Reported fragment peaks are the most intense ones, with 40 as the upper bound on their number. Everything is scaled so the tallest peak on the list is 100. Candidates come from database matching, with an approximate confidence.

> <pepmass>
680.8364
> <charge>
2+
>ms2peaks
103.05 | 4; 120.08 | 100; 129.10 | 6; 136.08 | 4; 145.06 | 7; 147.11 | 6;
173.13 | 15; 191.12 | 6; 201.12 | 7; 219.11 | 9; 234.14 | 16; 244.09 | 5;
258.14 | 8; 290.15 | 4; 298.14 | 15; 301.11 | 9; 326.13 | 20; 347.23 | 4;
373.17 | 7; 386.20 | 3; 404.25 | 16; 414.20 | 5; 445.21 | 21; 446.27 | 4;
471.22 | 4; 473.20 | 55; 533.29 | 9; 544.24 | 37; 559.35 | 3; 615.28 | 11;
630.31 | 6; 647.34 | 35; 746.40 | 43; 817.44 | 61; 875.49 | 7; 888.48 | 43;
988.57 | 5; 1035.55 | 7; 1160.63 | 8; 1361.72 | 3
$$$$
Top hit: (pyro)-QDVFAAVNEGISK, 90%
Modified residues: cyclisation to pyroglutamate on the N-terminus
Elemental formula: C60H93N15O21
Matched intensity: 91%
Protein's organism: Sordaria macrospora
Measured neutral mass: 1359.658 Da
What each peak is:
120.08  immonium F
129.10  y1-H2O+
147.11  y1+
173.13  internal IS-CO
191.12  internal FA-CO
201.12  internal IS
219.11  internal FA
234.14  y2+
244.09  internal NE
258.14  internal GIS
290.15  internal FAA
298.14  a3+
301.11  internal NEG
326.13  b3+
347.23  y3+
404.25  y4+
414.20  internal AVNE
445.21  a4+
473.20  b4+
533.29  y5+
544.24  b5+
615.28  b6+
630.31  y6-NH3+
647.34  y6+
746.40  y7+
817.44  y8+
888.48  y9+
1035.55  y10+

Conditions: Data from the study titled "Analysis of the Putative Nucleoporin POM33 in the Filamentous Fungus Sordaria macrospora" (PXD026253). The sample comes from Sordaria macrospora. The study asks which proteins interact with the putative nucleoporin POM33 in Sordaria macrospora, and whether it anchors the STRIPAK complex. TagRFP-T pulldowns from a POM33-TagRFP-T complemented deletion strain were compared with a free TagRFP-T control strain, with three biological replicates in two independent experiments, followed by label-free quantification. The sample: material: mycelium; medium: biomalt maize medium (BMM), liquid; time: 3 days growth; extract: anti-TagRFP-T pulldown, in-gel tryptic digest. The peptides come from proteins digested with trypsin. Spectrometer: Q Exactive HF. Fragments with a clear isotope pattern were recalculated as singly charged ions.